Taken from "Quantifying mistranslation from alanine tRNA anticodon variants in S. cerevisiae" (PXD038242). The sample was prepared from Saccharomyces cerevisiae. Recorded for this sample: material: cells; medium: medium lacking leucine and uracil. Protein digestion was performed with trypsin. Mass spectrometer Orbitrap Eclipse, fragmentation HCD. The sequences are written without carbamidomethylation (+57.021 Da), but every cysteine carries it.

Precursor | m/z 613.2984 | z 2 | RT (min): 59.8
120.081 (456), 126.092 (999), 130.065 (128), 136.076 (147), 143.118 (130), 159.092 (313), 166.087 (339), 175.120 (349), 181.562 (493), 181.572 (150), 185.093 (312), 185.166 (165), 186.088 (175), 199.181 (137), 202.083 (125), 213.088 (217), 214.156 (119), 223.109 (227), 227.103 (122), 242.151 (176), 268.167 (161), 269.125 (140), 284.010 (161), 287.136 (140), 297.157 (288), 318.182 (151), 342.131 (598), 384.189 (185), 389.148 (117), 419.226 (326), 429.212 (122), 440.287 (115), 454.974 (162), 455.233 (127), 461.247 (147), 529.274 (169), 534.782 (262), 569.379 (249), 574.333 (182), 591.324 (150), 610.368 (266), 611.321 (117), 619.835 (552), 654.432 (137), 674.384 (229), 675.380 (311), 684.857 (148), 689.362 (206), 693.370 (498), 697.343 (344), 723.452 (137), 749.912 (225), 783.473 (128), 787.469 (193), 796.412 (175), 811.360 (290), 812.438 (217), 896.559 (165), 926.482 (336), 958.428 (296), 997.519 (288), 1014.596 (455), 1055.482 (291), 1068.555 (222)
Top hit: K(ac)PFTEENYR
ID confidence: medium
Measured neutral mass: 1224.582 Da
Labelled peaks:
175.120 → y1
811.360 → y6
958.428 → y7
1055.482 → y8
268.167 → b2
143.118 → a1
120.081 → imm(F)
126.092 → imm(K(ac)-NH3)
136.076 → imm(Y)